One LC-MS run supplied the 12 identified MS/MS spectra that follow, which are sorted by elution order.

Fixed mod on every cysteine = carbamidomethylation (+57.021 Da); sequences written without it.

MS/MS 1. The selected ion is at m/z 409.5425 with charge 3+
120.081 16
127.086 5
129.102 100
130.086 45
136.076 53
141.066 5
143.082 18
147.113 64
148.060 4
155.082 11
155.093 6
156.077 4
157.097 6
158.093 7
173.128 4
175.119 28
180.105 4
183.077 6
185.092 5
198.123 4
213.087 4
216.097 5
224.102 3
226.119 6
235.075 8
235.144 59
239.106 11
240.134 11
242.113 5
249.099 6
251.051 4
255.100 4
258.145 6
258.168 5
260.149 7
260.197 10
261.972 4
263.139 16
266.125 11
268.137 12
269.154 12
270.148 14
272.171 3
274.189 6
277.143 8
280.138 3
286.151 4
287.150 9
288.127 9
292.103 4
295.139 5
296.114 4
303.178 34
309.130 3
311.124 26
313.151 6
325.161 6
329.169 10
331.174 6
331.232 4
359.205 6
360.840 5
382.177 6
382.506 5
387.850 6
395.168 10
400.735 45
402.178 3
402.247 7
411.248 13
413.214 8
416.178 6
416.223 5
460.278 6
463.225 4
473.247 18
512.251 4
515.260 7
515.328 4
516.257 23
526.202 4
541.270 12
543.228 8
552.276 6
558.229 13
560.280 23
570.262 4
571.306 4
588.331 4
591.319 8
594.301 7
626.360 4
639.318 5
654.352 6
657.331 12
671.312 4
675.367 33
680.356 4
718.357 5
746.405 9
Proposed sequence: EKPGSAPSGGPSR - strong
Chemical formula: C50H83N17O19
Precursor error: +0.5 ppm
Residues the ladder does not order: E1-K2, P3-A6, P11-S12
Peaks accounted for: {"y1-NH3": 158.093, "y1": 175.119, "y3 2+": 180.105, "b2-H2O": 240.134, "b2": 258.145, "y7 2+": 329.169, "y3": 359.205, "y4": 416.223, "y5": 473.247, "b6-H2O": 552.276, "y6": 560.280, "y7-H2O": 639.318, "y7": 657.331}

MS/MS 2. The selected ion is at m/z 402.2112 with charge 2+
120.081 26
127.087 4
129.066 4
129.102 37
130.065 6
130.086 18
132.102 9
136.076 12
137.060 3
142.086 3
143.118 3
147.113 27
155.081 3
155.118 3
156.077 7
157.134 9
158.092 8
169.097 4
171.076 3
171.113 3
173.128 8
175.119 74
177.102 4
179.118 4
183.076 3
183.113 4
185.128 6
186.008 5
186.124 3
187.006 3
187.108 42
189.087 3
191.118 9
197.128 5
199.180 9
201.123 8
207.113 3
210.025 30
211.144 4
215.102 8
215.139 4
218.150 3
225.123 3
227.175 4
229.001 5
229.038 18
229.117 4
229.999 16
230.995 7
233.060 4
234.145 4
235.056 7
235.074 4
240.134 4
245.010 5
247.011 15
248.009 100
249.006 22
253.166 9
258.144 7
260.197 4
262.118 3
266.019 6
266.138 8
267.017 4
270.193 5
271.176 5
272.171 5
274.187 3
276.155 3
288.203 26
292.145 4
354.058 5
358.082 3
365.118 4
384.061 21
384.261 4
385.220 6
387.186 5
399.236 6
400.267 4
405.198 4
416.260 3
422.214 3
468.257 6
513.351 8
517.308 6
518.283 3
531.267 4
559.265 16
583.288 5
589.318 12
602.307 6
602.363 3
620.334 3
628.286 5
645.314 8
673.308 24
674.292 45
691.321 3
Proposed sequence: DVAIEEK - strong
Chemical formula: C34H58N8O14
Precursor error: +0.7 ppm
Residues the ladder does not order: D1-V2
Peaks accounted for: {"y1-H2O": 129.102, "y1-NH3": 130.086, "y1": 147.113, "a2": 187.108, "b2": 215.102, "a3": 258.144, "y2": 276.155, "y3-H2O": 387.186, "y3": 405.198, "y4": 518.283, "y5": 589.318}

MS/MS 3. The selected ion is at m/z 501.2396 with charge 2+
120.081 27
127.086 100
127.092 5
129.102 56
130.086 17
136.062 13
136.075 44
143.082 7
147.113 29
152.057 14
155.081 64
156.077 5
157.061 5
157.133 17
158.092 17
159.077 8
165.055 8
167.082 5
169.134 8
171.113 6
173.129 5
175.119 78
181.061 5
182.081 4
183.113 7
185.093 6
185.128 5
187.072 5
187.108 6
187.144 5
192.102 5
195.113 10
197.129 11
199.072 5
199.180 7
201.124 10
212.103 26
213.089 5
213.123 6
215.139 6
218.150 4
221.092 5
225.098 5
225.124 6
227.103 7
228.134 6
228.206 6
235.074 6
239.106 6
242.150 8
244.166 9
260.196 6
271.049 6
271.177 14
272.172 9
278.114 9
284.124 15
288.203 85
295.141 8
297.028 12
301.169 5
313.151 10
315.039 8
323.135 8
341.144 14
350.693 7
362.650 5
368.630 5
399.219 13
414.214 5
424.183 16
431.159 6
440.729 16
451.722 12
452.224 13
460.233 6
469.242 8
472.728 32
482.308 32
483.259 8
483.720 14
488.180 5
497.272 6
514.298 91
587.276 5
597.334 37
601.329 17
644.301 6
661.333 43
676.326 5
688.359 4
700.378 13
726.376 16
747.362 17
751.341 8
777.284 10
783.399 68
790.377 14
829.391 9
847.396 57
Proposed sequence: GPGEM[Oxidation]PEIR - very strong
Chemical formula: C41H68N12O15S
Precursor error: -0.1 ppm
Residues the ladder does not order: P6-E7
Peaks accounted for: {"a2": 127.086, "b2": 155.081, "y1-NH3": 158.092, "internal GE-CO": 159.077, "y1": 175.119, "internal GE": 187.072, "b3": 212.103, "internal PE": 227.103, "y2-NH3": 271.177, "internal PGE": 284.124, "y2": 288.203, "a4": 313.151, "b4-H2O": 323.135, "b4": 341.144, "b5-CH4SO": 424.183, "internal PGEM[Oxidation]": 431.159, "y8-CH4SO 2+": 440.729, "parent-CH4SO 2+": 469.242, "y8 2+": 472.728, "b5": 488.180, "y4-NH3": 497.272, "y4": 514.298, "y5-CH4SO": 597.334, "y5-NH3": 644.301, "y5": 661.333, "y6-CH4SO": 726.376, "y7-CH4SO": 783.399, "y6": 790.377, "y7-H2O": 829.391, "y7": 847.396}

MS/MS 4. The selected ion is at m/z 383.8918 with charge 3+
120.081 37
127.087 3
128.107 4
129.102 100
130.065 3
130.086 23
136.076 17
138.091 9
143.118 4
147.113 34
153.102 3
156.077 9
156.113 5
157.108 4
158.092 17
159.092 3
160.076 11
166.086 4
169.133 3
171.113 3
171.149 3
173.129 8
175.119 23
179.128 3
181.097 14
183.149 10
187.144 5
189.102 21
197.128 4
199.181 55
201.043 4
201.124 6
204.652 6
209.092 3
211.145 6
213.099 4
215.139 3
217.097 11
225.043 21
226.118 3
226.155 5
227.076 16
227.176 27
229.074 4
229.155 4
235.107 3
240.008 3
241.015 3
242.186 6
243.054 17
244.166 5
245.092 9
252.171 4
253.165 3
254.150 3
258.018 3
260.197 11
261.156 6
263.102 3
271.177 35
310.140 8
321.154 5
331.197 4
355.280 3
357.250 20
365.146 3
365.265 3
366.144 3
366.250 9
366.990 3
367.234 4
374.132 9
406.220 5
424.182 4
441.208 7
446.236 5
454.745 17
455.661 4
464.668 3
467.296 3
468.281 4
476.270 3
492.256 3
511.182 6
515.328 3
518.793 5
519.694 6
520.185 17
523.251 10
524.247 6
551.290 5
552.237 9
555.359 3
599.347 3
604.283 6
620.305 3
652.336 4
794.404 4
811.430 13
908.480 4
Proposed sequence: LKPPDNQPLK - very strong
Chemical formula: C52H88N14O15
Precursor error: -1.6 ppm
Residues the ladder does not order: P4-D5, N6-Q7
Peaks accounted for: {"y1-H2O": 129.102, "y1-NH3": 130.086, "y1": 147.113, "y3 2+": 179.128, "b2": 242.186, "y2": 260.197, "y3": 357.250, "y7 2+": 406.220, "y8-NH3 2+": 446.236, "y8 2+": 454.745, "y4-H2O": 467.296, "y4-NH3": 468.281, "y9 2+": 518.793, "y5": 599.347, "y7-NH3": 794.404, "y7": 811.430, "y8": 908.480}

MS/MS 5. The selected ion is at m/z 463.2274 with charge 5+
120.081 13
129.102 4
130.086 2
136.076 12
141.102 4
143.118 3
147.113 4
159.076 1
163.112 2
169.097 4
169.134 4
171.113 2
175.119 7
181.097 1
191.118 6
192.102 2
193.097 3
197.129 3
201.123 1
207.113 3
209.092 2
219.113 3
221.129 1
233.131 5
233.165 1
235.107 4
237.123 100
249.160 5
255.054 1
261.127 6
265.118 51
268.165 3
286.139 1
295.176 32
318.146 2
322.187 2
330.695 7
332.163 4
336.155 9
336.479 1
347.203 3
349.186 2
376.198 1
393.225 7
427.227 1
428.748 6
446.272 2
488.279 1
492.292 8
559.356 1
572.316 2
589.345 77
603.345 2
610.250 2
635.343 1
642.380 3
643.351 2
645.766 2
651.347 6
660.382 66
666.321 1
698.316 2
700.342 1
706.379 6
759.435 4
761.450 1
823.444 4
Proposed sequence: VADFGSATFDHEHHTTIVATR - strong
Chemical formula: C101H150N30O33
Precursor error: +1.1 ppm
Residues the ladder does not order: V1-A2, F4-H14, A19-T20
Peaks accounted for: {"imm. F": 120.081, "a2": 143.118, "b2": 171.113, "y1": 175.119, "b3": 286.139, "y3": 347.203, "y4": 446.272, "y5": 559.356, "y12-NH3 2+": 700.342, "y7": 761.450}
Another precursor seems to contribute: TYAPVAFR [z=2] - b2 265.118, y2 322.187, b3 336.155, y3 393.225, y4 492.292, y5 589.345, y6 660.382, y7 823.444

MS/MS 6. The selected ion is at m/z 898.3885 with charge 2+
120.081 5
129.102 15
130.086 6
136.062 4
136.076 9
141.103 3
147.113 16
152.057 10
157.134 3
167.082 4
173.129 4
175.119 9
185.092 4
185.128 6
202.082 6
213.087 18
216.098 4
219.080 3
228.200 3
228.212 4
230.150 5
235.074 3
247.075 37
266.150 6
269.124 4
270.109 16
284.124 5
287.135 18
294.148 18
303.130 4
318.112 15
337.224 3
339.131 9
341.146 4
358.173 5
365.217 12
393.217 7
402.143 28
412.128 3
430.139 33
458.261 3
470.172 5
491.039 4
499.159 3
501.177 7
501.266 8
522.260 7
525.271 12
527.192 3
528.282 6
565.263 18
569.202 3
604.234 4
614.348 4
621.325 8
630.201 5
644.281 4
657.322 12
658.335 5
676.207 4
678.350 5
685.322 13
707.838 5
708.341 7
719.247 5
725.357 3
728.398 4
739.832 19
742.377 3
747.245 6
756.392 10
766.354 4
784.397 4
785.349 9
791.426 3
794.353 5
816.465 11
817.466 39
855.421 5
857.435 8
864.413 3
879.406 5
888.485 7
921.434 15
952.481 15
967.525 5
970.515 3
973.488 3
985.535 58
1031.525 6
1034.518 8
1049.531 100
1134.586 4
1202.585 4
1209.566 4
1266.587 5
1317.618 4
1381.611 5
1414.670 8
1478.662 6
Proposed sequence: MDAPDGCPPAVYEVM[Oxidation]K - very strong
Chemical formula: C76H118N18O26S3
Precursor error: -0.1 ppm
Residues the ladder does not order: M1-D2
Peaks accounted for: {"y1-H2O": 129.102, "y1-NH3": 130.086, "imm. Y": 136.076, "y1": 147.113, "a2": 219.080, "y2-CH4SO": 230.150, "b2": 247.075, "internal PPA": 266.150, "internal PDG": 270.109, "internal DAP": 284.124, "y2": 294.148, "b3": 318.112, "internal APDG": 341.146, "internal PPAV": 365.217, "y3": 393.217, "internal PDGC": 430.139, "y4-CH4SO": 458.261, "y4": 522.260, "y9 2+": 525.271, "internal PDGCP": 527.192, "internal PPAVY": 528.282, "b6-H2O": 569.202, "y5-CH4SO": 621.325, "internal PPAVYE": 657.322, "y5": 685.322, "y13-CH4SO 2+": 707.838, "y13-CH4SO 2+ M+1": 708.341, "a7": 719.247, "y13 2+": 739.832, "b7": 747.245, "y14-H2O 2+": 766.354, "y6": 784.397, "y7-CH4SO": 791.426, "y7": 855.421, "y8-CH4SO": 888.485, "y8": 952.481, "y9-CH4SO": 985.535, "y9-H2O": 1031.525, "y9": 1049.531, "y11-CH4SO": 1202.585, "y10": 1209.566, "y11": 1266.587, "y12-CH4SO": 1317.618, "y12": 1381.611, "y13-CH4SO": 1414.670, "y13": 1478.662}

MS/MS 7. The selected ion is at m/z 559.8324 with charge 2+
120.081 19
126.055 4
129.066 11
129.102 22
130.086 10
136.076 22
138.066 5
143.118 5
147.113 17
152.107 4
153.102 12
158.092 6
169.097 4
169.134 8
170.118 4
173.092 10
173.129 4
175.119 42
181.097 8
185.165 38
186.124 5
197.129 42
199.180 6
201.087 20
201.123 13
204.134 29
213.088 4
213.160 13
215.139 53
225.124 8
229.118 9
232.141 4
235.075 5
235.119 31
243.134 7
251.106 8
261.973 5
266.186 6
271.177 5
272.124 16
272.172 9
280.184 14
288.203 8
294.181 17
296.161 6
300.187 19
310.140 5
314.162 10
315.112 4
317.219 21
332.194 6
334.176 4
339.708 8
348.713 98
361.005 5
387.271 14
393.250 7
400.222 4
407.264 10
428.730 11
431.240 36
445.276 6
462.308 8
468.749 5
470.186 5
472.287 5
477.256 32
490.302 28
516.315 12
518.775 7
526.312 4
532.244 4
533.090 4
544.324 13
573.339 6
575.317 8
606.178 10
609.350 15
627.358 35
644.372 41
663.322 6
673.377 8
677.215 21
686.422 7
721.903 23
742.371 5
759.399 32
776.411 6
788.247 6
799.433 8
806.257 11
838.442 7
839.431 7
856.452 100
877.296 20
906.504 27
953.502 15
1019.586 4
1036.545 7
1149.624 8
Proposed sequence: VLGYIQLGQK - strong
Chemical formula: C52H87N13O14
Precursor error: +0.6 ppm
Residues the ladder does not order: G3-Y4, G8-Q9
Peaks accounted for: {"y1-H2O": 129.102, "y1-NH3": 130.086, "imm. Y": 136.076, "y1": 147.113, "a2": 185.165, "b2": 213.160, "y3": 332.194, "y4": 445.276, "y5": 573.339, "y6": 686.422, "y8": 906.504, "y9": 1019.586}

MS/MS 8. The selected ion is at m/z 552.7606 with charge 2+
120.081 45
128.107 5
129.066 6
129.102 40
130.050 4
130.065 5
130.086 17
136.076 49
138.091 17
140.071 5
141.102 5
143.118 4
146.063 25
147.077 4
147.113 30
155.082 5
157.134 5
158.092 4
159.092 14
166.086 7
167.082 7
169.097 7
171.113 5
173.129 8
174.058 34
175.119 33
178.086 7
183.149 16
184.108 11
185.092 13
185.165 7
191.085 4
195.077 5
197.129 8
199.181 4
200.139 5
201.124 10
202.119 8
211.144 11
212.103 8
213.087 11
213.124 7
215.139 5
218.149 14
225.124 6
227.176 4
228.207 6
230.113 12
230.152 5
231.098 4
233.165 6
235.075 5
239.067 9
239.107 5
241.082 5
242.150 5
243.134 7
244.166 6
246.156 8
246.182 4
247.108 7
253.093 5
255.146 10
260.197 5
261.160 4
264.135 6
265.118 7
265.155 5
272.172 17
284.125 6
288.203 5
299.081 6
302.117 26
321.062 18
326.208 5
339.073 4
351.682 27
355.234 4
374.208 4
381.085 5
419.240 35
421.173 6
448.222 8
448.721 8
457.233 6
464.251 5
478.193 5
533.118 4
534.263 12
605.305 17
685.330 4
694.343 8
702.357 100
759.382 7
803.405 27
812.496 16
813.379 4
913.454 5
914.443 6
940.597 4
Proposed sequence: [Acetyl]-MQTPADFPR - very strong
Chemical formula: C48H73N13O15S
Precursor error: -0.3 ppm
Residues the ladder does not order: none
Peaks accounted for: {"imm. F": 120.081, "a1": 146.063, "y1-NH3": 158.092, "b1": 174.058, "y1": 175.119, "y2-NH3": 255.146, "y2": 272.172, "internal PAD": 284.125, "b2": 302.117, "y6 2+": 351.682, "y3": 419.240, "y8-H2O 2+": 457.233, "y4": 534.263, "y5": 605.305, "y6-NH3": 685.330, "y6": 702.357, "y7": 803.405, "y8-H2O": 913.454, "y8-NH3": 914.443}

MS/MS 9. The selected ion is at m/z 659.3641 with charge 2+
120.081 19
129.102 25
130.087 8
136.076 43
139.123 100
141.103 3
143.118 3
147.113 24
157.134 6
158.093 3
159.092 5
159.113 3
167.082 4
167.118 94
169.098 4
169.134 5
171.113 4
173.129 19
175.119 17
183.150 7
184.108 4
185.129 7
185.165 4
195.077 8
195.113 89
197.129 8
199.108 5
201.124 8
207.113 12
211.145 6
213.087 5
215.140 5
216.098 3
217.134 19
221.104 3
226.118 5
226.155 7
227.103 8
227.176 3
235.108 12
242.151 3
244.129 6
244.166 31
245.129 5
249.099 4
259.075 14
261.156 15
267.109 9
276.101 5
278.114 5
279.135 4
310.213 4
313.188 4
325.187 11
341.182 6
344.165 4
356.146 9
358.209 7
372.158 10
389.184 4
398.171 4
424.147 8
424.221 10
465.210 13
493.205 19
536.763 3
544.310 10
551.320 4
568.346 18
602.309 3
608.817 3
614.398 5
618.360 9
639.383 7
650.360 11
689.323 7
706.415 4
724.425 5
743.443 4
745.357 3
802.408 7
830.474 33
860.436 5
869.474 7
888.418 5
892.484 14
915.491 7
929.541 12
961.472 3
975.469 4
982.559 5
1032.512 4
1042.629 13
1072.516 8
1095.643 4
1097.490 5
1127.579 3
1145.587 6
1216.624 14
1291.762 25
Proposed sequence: QM[Oxidation]LVSEVNLLR - strong
Chemical formula: C56H100N16O18S
Precursor error: +1.1 ppm
Residues the ladder does not order: Q1-M2, V7-L10
Peaks accounted for: {"y1-NH3": 158.093, "y1": 175.119, "b2-NH3": 259.075, "b2": 276.101, "b3-CH4SO": 325.187, "b3-NH3": 372.158, "b3": 389.184, "y5": 614.398, "parent-H2O 2+": 650.360, "y6": 743.443, "y7": 830.474, "y8": 929.541, "y9": 1042.629}

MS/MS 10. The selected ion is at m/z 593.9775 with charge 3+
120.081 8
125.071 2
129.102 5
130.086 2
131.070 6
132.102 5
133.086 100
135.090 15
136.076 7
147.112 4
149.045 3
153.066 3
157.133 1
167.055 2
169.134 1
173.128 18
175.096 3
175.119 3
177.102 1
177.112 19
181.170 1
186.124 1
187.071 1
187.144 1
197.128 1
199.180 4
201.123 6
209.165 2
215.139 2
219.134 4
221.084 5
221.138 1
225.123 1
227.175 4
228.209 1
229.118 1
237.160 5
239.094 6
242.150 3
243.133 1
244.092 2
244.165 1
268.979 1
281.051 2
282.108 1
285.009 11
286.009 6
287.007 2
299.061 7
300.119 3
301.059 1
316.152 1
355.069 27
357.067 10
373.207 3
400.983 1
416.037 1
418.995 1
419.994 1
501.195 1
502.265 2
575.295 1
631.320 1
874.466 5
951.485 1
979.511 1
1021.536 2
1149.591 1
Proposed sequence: SLDTTLQFPFKEPEK - strong
Chemical formula: C82H126N18O26
Precursor error: +0.9 ppm
Residues the ladder does not order: S1-L2, T4-L6, P9-E12, P13-E14
Peaks accounted for: {"imm. F": 120.081, "y1-H2O": 129.102, "y1-NH3": 130.086, "y1": 147.112, "a2": 173.128, "b2": 201.123, "b3": 316.152, "y3": 373.207, "y8-H2O 2+": 502.265, "y9 2+": 575.295, "y7": 874.466, "y8": 1021.536, "y9": 1149.591}

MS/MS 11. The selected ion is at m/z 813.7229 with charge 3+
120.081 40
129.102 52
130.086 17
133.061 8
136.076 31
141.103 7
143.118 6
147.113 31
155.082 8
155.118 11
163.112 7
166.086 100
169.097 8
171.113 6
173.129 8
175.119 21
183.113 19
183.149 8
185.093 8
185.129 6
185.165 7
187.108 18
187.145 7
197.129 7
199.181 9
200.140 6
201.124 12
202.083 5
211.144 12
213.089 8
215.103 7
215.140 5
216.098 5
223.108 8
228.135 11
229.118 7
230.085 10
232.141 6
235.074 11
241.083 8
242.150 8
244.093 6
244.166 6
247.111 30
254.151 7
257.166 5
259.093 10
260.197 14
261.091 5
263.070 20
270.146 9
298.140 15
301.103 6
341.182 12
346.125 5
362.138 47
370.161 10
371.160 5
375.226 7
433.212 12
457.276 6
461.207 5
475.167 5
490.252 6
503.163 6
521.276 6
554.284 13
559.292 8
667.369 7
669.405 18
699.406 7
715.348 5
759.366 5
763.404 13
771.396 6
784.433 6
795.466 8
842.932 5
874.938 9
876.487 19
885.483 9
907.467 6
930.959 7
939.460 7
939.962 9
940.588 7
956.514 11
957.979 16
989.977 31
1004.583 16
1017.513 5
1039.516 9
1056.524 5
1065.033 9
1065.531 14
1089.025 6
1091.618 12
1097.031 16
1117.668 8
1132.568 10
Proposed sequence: VM[Oxidation]DVTEDEEEEIKLEINM[Oxidation]LK - very strong
Chemical formula: C102H171N23O41S2
Precursor error: +1.0 ppm
Residues the ladder does not order: V1-M2, D7-E11, E15-I16, N17-M18
Peaks accounted for: {"y1-H2O": 129.102, "y1-NH3": 130.086, "y1": 147.113, "b2-CH4SO": 183.113, "b2": 247.111, "y2": 260.197, "b3-CH4SO": 298.140, "internal TED": 346.125, "b3": 362.138, "a4": 433.212, "y4-CH4SO": 457.276, "b4": 461.207, "internal TEDE": 475.167, "internal EDEE": 503.163, "y4": 521.276, "y6-CH4SO": 699.406, "y6": 763.404, "y14-CH4SO 2+": 842.932, "y14 2+": 874.938, "y7": 876.487, "y15 2+": 939.460, "y15 2+ M+1": 939.962, "y8-CH4SO": 940.588, "y16-CH4SO 2+": 957.979, "y16 2+": 989.977, "y8": 1004.583, "y17 2+": 1039.516, "y18-CH4SO 2+": 1065.033, "y18-CH4SO 2+ M+1": 1065.531, "y18 2+": 1097.031, "y9": 1117.668}

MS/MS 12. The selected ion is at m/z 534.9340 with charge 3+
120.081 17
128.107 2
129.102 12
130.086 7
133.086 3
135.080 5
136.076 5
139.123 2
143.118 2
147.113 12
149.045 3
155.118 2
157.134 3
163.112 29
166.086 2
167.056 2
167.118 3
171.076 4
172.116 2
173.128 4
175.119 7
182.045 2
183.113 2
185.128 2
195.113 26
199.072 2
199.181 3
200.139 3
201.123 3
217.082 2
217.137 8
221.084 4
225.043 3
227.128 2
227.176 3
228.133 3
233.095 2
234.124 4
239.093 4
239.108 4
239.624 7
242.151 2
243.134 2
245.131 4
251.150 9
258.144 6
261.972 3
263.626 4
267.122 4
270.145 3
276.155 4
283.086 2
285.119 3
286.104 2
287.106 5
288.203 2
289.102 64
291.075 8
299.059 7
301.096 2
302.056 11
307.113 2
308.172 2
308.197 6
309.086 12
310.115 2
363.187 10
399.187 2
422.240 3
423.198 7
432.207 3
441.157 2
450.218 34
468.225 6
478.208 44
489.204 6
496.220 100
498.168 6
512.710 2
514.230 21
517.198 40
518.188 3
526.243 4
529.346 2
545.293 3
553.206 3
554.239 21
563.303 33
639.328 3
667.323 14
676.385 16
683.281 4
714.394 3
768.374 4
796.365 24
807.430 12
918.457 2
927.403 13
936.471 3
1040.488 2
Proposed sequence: LHGDMLEMILSSEK - very strong
Chemical formula: C68H115N17O23S2
Precursor error: +0.5 ppm
Residues the ladder does not order: L1-H2
Peaks accounted for: {"y1-H2O": 129.102, "y1-NH3": 130.086, "y1": 147.113, "b2": 251.150, "y2-H2O": 258.144, "y2": 276.155, "b3": 308.172, "internal HGD": 310.115, "y3": 363.187, "b4": 423.198, "y4-H2O": 432.207, "internal HGDM": 441.157, "y4": 450.218, "internal DMLE": 489.204, "a5": 526.243, "y5-H2O": 545.293, "b5": 554.239, "y5": 563.303, "a6": 639.328, "b6": 667.323, "y6": 676.385, "a7": 768.374, "b7": 796.365, "y7": 807.430, "y8-H2O": 918.457, "b8": 927.403, "y8": 936.471, "b9": 1040.488}

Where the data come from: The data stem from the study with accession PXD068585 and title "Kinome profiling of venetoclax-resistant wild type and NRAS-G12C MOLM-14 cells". Sample origin: Homo sapiens. Sample conditions: strain: MOLM-14; material: cells; genotype: NRAS G12C; extract: multiplexed kinase inhibitor bead enrichment. Enzyme: trypsin. Acquisition: HCD on Q Exactive HF.